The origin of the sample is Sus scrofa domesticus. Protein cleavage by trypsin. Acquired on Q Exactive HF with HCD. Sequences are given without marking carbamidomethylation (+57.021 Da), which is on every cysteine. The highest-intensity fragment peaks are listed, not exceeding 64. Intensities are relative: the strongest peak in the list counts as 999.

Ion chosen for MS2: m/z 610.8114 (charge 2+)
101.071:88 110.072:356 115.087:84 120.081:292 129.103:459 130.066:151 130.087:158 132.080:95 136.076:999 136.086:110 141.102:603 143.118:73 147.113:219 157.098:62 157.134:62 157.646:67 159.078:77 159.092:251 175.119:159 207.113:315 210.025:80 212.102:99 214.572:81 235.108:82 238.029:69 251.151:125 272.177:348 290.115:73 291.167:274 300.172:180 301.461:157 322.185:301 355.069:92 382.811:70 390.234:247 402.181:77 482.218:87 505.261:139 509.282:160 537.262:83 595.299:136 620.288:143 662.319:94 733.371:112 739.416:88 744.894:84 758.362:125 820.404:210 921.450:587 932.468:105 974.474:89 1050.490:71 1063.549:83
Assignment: IWTSIDDVGSK (0.99)
Modifications: none
Calculated mass: 1219.6085 Da
Error: -0.2 ppm
Protein: Basigin (BSG, A0A0B8RT65)
Position in protein: 26-36
Organism: Sus scrofa
Neutral mass: 1219.608 Da
Order taken from the database: I1-W2, G9-S10
Annotation: 921.450 = y9 | 129.103 = y1-H2O | 272.177 = a2 | 291.167 = y3 | 159.092 = imm(W) | 390.234 = y4 | 147.113 = y1 | 820.404 = y8 | 300.172 = b2 | 130.087 = y1-NH3 | 620.288 = y6 | 505.261 = y5 | 733.371 = y7